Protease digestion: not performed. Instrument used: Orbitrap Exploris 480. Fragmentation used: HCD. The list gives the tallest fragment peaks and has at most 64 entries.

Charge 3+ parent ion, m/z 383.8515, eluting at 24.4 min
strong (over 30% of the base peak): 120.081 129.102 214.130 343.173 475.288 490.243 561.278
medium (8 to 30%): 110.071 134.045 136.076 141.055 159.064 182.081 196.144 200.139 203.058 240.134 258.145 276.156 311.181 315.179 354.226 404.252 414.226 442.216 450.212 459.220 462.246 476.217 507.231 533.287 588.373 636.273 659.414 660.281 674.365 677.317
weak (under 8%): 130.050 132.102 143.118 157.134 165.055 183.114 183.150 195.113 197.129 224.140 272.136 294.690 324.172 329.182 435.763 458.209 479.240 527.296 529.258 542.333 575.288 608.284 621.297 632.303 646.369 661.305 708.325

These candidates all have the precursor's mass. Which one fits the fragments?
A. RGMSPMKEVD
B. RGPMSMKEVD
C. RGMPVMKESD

Answer: B
Per candidate, the matched b and y ions number 6 for A, 9 for B and 4 for C.

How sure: 99%
Annotated peaks: y1+ (134.045), b2+ (214.130), b3+ (311.181), a4+ (414.226), b4+ (442.216), b8-H2O++ (450.212), b8++ (459.220), internal SMKE (476.217), y4+ (490.243), b5+ (529.258), y5+ (621.297), y6+ (708.325)
Further peaks fit a co-eluting peptide: RDAFALAKEK/3 at m/z 383.55, with b2+ (272.136), y2+ (276.156), b3+ (343.173), y3+ (404.252), y4+ (475.288), b5+ (561.278), y5+ (588.373), y6+ (659.414), b6+ (674.365)